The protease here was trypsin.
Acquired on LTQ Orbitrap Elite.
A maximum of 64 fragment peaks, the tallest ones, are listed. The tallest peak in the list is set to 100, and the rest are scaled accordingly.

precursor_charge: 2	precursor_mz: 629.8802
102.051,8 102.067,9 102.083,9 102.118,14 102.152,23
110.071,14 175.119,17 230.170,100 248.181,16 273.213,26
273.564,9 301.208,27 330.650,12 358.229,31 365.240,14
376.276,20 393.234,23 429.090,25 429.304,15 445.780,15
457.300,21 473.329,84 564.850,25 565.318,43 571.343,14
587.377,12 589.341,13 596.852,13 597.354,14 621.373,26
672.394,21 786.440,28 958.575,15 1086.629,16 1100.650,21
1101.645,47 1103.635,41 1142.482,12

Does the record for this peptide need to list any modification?
Yes. Modification list: a TMT 6/10/11-plex tag on the N-terminus and a TMT 6/10/11-plex tag on K8.

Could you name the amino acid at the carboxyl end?
K = lysine.

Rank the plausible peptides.
[TMT6plex]-AGVNTNPK[TMT6plex]
Estimated confidence: very high, 99%

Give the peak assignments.
* 230.170 = whole tag
* 273.213 = a1
* 301.208 = b1
* 358.229 = b2
* 376.276 = y1
* 429.304 = a3
* 457.300 = b3
* 473.329 = y2
* 571.343 = b4
* 587.377 = y3
* 621.373 = precursor-17^2+
* 672.394 = b5
* 786.440 = b6
* 958.575 = y7

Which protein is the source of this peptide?
Thioredoxin reductase 2, mitochondrial (Txnrd2, Q9Z0J5), residues 332 to 339.

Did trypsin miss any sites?
None were missed.